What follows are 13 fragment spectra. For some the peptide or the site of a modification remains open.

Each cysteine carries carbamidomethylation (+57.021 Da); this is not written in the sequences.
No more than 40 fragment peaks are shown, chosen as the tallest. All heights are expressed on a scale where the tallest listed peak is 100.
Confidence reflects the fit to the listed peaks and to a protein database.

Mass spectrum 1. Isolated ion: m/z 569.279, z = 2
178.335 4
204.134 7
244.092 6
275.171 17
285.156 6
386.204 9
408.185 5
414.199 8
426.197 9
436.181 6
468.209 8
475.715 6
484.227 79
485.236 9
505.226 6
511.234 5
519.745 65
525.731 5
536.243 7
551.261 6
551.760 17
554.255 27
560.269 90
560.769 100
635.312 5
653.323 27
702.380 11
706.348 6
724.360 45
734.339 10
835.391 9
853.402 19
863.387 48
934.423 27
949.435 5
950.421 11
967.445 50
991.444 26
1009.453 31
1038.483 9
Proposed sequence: VANEAVQEAGK plus a sodium ion in place of a proton (+21.982 Da), site not determined [fairly high]
Fragment annotation:
ion	m/z
precursor-NH3^2+	560.77
precursor-H2O^2+	560.27
y9^2+	484.23
y10^2+	519.75
y9	967.45
b8	863.39
y7	724.36
b9	934.42
y5	554.26
y6	653.32
b10	991.44
y8	853.40
y3	275.17
y9-NH3	950.42
a4	386.20
y10	1038.48
b5	485.24
y8-H2O	835.39
y4	426.20
b5-NH3	468.21
b4	414.20
y2	204.13
y5-H2O	536.24
b3	285.16
y7-H2O	706.35
y9-NH3^2+	475.72
internal NE	244.09
y10-NH3^2+	511.23
y6-H2O	635.31
y9-H2O	949.44
y4-H2O	408.19

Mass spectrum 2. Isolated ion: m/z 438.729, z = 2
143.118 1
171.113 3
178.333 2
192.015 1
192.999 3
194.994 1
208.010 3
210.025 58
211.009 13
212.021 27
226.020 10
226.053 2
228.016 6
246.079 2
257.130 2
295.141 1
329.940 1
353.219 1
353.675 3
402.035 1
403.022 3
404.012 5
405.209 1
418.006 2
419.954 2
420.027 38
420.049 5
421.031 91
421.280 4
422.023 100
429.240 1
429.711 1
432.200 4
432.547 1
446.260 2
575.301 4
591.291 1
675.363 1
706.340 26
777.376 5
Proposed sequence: VAMEIADK [medium]
Fragment annotation:
ion	m/z
y6	706.34
y7	777.38
y5	575.30
y6^2+	353.68
b2	171.11
y4	446.26
a2	143.12
y4-NH3	429.24

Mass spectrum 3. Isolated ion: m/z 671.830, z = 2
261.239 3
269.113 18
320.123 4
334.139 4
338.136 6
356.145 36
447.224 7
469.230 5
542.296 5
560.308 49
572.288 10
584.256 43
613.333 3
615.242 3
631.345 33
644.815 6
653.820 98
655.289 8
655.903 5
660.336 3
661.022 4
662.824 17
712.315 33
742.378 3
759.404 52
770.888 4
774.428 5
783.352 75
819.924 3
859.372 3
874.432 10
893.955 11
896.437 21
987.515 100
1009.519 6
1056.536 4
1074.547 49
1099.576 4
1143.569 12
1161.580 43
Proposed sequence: EGFLLAQDISSY [high]
Molecular formula: C61H91N13O21; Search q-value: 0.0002
Fragment annotation:
ion	m/z
b9	987.52
y7	783.35
b7	759.40
b10	1074.55
b5	560.31
b11	1161.58
y5	584.26
y3	356.15
y6	712.32
b6	631.35
y8	896.44
y2	269.11
precursor-H2O^2+	662.82
b11-H2O	1143.57
b8	874.43
b4	447.22
y3-H2O	338.14
y9	1009.52
y4	469.23
b5-H2O	542.30
b3	334.14
b10-H2O	1056.54
b7-NH3	742.38
b6-H2O	613.33

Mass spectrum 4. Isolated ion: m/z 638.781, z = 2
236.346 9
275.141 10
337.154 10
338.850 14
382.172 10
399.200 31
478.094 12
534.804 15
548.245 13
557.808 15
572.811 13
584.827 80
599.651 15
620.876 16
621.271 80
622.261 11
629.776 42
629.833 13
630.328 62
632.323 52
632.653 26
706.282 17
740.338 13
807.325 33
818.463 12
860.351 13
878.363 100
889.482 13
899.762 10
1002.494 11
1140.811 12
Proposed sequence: ANNVATDANHSY [fairly high]
Molecular formula: C52H77N17O21; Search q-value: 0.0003
Fragment annotation:
ion	m/z
y8	878.36
precursor-H2O^2+	629.78
y7	807.33
b4	399.20
y6	706.28
y8-H2O	860.35
b11^2+	548.25
b4-NH3	382.17

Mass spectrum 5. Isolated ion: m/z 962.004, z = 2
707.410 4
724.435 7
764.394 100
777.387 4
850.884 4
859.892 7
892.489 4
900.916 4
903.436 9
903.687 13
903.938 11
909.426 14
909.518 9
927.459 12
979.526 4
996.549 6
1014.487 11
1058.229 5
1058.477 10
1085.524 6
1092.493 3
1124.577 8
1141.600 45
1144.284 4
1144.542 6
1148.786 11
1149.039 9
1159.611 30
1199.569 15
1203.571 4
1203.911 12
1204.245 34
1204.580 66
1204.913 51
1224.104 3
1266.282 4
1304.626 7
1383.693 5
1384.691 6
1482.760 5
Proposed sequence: NLNVVAINASYPPETIAH [fairly high]
Molecular formula: C86H135N23O27; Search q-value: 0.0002
Fragment annotation:
ion	m/z
y7	764.39
b11-H2O	1141.60
b11	1159.61
y11	1199.57
y8	927.46
y9	1014.49
b9	909.52
b7	724.44
y13 isotope	1384.69
y10	1085.52
b10	996.55
y13	1383.69
b14	1482.76
b10-NH3	979.53
b9-NH3	892.49
b7-NH3	707.41

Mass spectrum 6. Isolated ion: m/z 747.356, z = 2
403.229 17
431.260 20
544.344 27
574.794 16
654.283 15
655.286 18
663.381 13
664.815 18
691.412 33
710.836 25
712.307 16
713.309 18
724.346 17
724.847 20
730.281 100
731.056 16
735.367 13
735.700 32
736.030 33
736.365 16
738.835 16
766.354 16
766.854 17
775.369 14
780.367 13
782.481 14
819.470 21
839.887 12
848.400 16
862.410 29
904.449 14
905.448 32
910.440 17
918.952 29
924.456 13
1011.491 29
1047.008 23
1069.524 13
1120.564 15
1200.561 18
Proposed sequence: REEGQEINLMQF [low]
Fragment annotation:
ion	m/z
b11^2+	664.82
b10	1200.56
precursor-NH3^2+	738.84
b9	1069.52

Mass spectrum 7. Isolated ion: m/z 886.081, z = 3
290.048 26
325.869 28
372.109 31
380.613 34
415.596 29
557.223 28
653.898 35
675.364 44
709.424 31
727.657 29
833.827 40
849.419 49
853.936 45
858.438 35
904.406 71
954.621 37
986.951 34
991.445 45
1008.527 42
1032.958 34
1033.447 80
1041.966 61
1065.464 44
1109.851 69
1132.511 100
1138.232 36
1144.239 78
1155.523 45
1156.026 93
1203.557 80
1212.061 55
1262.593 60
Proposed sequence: VNDFDEAIEVANDTDYGLTGAVITN [fairly high]
Molecular formula: C114H174N28O45; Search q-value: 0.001
Fragment annotation:
ion	m/z
b10	1132.51
b11	1203.56
b9	1033.45
b8	904.41
y7	675.36
y10	1008.53

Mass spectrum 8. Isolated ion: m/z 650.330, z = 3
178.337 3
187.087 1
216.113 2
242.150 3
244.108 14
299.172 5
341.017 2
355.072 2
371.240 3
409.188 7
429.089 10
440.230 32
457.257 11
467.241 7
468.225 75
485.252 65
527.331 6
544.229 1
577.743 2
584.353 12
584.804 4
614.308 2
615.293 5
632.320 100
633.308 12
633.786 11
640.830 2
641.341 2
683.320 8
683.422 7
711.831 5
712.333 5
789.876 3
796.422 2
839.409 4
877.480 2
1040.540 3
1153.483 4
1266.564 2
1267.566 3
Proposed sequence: ETGAGFEFENAIVGGVVPR [fairly high]
Molecular formula: C87H133N23O28; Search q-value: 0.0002
Fragment annotation:
ion	m/z
y6	584.35
y7	683.42
y5	527.33
b11	1153.48
b12 isotope	1267.57
y3	371.24
b12	1266.56

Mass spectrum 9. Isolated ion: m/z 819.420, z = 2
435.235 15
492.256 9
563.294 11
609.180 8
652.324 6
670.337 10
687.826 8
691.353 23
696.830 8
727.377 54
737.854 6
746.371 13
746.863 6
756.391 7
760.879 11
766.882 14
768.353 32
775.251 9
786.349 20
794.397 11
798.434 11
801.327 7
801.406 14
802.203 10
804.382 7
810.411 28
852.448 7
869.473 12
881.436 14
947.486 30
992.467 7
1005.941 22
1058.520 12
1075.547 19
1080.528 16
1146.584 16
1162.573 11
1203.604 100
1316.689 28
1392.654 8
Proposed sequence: PSHIGAQMPGSVTEVK [high]
Molecular formula: C70H116N20O23S; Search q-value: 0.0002
Fragment annotation:
ion	m/z
y12	1203.60
y14^2+	727.38
y9	947.49
y13	1316.69
precursor-H2O^2+	810.41
b7	691.35
y10	1075.55
y11	1146.58
b4	435.24
b15^2+	746.37
y10-NH3	1058.52
b12	1162.57
y8-H2O	798.43
b6	563.29
b5	492.26
b14	1392.65
b14^2+	696.83
b14-H2O^2+	687.83
b8-H2O	804.38
b15-NH3^2+	737.85

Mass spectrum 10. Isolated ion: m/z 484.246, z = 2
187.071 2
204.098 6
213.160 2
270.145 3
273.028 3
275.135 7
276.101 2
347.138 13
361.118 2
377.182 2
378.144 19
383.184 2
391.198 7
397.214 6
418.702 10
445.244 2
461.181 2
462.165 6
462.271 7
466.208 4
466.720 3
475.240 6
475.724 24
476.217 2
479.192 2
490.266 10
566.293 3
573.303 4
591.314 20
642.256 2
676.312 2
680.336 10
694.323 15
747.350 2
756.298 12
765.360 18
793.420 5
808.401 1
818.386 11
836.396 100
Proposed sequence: SSINDYIR [medium]
Fragment annotation:
ion	m/z
precursor-NH3^2+	475.72
y5	680.34
y4-NH3^2+	275.14
precursor-H2O^2+	475.24
y6^2+	397.21
y6	793.42
b3-H2O	270.15
y4	566.29

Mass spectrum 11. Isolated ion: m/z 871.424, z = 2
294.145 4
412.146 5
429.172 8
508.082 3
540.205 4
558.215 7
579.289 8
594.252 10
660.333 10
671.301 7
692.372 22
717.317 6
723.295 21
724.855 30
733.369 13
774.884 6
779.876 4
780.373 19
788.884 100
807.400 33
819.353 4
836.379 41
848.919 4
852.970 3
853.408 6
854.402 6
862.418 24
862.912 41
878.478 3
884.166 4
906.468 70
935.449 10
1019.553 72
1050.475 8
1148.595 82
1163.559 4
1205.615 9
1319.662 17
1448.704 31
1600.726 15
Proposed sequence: DLVHNLDVIFNAQDE [fairly high]
Molecular formula: C76H116N20O27; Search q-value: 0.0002
Fragment annotation:
ion	m/z
b14-H2O^2+	788.88
b9	1019.55
b8	906.47
y7	836.38
precursor-NH3^2+	862.91
b7	807.40
precursor-H2O^2+	862.42
b6	692.37
y6	723.30
y8	935.45
y9	1050.48
b5	579.29
internal NAQD	429.17
y5-H2O	558.22
y7-NH3	819.35
y10	1163.56
a8	878.48

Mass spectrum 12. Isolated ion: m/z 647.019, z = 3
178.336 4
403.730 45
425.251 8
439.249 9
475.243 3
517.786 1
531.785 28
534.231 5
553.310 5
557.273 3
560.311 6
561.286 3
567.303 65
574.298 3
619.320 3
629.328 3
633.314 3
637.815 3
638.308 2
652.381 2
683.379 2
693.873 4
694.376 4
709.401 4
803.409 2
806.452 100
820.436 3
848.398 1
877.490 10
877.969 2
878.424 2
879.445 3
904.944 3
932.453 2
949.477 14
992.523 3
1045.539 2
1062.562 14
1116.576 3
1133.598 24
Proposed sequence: LANFGAFVEIAPGVQGLVH [high]
Molecular formula: C91H139N23O24; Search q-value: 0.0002
Fragment annotation:
ion	m/z
y8	806.45
y8^2+	403.73
b11	1133.60
b10	1062.56
b9	949.48
y9	877.49
y9^2+	439.25
y4	425.25
y11^2+	560.31
y5	553.31
y7	709.40
b6	574.30
b11-NH3	1116.58
b8	820.44
b6-NH3	557.27
b8-NH3	803.41
y13^2+	683.38
b9-NH3	932.45
b10-NH3	1045.54
y17^2+	877.97
y6	652.38

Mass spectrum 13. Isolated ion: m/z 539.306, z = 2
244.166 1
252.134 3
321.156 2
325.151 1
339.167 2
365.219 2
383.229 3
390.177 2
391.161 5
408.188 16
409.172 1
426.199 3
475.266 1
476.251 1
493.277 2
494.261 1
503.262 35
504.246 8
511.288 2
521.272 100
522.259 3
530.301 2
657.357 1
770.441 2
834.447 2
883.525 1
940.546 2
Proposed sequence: HGLLDIGQPK [fairly high]
Molecular formula: C48H80N14O14; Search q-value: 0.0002
Fragment annotation:
ion	m/z
b8	834.45
y9	940.55
precursor-H2O^2+	530.30
y7	770.44
y8	883.53
y2	244.17
y6	657.36

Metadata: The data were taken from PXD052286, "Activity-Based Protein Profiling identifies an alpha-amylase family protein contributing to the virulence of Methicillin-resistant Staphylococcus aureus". Taxonomy: Staphylococcus aureus. Live cells labelled with biotinylated probes (2 µM) or DMSO, lysed in RIPA, streptavidin enrichment, on-bead trypsin digestion, C18 cleanup; nanoLC C18 60 min gradient, Orbitrap Exploris 480 DDA Top20; Proteome Discoverer 2.5. Sample details: strain: USA300 JE2; material: cells; medium: tryptic soy agar with 100 mM MgCl2; time: 24 h growth; extract: streptavidin enrichment of probe-labelled proteins. Digested with trypsin. These are CID spectra.